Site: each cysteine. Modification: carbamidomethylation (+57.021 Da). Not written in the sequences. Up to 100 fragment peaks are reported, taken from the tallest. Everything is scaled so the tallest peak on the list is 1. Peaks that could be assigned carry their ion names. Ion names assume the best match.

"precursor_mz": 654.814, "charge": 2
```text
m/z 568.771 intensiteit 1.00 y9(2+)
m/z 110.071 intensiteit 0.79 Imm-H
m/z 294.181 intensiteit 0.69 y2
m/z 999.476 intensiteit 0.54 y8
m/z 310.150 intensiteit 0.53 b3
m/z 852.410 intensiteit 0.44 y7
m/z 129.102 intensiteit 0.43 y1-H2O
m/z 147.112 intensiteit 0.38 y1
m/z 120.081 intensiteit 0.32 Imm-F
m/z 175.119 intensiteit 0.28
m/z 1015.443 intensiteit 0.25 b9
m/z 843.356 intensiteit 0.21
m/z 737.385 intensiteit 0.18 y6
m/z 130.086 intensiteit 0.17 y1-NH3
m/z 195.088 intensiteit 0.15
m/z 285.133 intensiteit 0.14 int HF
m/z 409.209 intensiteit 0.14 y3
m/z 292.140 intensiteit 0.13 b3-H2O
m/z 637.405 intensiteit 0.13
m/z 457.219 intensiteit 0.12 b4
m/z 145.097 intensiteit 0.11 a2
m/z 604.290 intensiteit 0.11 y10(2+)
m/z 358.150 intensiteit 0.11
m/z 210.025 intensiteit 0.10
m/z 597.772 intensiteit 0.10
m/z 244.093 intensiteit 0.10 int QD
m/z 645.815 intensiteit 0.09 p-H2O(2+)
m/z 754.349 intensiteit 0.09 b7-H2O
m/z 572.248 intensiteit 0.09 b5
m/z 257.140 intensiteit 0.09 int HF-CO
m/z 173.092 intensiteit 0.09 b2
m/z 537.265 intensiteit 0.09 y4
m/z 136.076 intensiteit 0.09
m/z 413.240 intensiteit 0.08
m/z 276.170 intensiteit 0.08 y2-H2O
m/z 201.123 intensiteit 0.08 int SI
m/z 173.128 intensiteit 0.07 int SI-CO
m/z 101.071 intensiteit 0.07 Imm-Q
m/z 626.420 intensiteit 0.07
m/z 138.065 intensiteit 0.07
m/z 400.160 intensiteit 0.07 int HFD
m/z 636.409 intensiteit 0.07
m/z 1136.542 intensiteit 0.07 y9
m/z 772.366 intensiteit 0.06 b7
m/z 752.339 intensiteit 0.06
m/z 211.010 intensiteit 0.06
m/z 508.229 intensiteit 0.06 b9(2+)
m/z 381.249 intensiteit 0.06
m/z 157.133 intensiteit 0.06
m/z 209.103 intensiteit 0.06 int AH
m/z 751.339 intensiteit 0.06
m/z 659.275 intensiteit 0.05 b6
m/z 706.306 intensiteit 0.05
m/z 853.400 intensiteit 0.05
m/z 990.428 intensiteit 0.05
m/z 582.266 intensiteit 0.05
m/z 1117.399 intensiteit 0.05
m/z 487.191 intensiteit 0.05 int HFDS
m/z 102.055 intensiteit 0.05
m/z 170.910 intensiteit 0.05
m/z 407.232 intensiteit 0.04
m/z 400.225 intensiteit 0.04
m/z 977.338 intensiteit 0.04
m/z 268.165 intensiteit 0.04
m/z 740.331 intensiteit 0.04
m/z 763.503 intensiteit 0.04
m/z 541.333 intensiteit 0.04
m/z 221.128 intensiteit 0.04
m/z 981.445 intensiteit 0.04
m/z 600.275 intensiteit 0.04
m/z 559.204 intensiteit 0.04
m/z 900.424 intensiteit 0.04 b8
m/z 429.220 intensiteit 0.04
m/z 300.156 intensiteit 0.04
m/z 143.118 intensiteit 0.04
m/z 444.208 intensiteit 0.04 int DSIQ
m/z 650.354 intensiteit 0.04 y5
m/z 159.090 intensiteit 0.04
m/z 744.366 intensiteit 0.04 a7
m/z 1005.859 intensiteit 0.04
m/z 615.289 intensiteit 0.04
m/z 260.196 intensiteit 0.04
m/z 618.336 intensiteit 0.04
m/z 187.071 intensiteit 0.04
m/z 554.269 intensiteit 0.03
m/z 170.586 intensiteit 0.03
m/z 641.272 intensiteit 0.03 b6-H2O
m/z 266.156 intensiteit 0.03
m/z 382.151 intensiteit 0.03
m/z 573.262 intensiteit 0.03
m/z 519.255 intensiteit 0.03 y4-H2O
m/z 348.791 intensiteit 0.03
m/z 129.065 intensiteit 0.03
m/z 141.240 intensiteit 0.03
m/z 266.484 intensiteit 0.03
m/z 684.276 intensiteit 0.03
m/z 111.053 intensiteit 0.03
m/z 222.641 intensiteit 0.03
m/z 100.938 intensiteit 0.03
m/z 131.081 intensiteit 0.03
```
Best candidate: TAHFDSIQDFK
Est. probability: 0.99
Mods: none
Calculated mass: 1307.6146 Da
Bonds covered: 10 of 10
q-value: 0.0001

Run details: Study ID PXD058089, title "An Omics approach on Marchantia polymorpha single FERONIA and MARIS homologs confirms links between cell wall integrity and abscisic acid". Material from Marchantia polymorpha was analysed. Experimental condition: run type: fraction series; material: thallus with rhizoids; pooled conditions: Tak-1, Tak-2, Mpfer-1, Mpmri-1; extract: strong cation exchange fractionation; fraction: SCX fraction 7. The protease used was trypsin. Peptides were fragmented with HCD and the spectra were recorded on Q Exactive Plus.